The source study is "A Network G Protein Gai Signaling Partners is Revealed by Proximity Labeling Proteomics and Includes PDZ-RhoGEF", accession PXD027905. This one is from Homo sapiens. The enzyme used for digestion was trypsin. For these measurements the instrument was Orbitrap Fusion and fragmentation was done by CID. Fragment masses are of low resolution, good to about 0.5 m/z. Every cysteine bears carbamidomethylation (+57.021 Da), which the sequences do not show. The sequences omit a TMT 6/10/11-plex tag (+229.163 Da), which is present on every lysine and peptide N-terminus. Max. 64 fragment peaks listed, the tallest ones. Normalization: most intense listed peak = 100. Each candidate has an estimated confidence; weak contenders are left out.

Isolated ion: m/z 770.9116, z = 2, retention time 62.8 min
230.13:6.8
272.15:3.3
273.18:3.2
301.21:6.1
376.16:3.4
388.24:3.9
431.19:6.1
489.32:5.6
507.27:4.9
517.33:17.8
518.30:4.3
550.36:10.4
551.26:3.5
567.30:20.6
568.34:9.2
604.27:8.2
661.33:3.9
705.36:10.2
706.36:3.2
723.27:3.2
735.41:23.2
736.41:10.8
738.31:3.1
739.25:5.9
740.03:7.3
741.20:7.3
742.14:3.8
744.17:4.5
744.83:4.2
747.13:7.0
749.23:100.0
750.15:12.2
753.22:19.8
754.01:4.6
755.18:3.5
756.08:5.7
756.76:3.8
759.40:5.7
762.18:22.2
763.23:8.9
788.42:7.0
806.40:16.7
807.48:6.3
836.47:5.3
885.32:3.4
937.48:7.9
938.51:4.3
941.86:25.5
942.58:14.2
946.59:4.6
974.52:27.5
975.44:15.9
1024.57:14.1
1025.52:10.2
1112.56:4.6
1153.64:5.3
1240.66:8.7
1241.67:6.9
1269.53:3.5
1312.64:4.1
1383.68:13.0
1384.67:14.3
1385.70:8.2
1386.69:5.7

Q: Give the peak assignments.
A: y2 at 272.15 | y5 at 567.30 | y7 at 735.41 | y8 at 836.47 | y9 at 937.48 | y10 at 1024.57 | y11 at 1153.64 | y12 at 1240.66 | b1 at 301.21 | b2 at 388.24 | b3 at 517.33 | b4 at 604.27 | b5 at 705.36 | b6 at 806.40 | b8 at 974.52 | b11 at 1269.53 | y5-NH3 at 550.36 | b6-H2O at 788.42 | a3 at 489.32 | a8 at 946.59 | precursor-H2O 2+ at 762.18 | b3 isotope at 518.30 | y5-NH3 isotope at 551.26 | y5 isotope at 568.34 | b5 isotope at 706.36 | y7 isotope at 736.41 | b6 isotope at 807.48 | y9 isotope at 938.51 | b8 isotope at 975.44 | y10 isotope at 1025.52

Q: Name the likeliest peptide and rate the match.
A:
1. ASESTTPAPPTPR [high]

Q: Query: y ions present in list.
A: y2, y5, y7, y8, y9, y10, y11 and y12.

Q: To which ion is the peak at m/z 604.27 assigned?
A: At m/z 604.27 the ion is b4, which denotes the first 4 residues (ASES), charge 1+.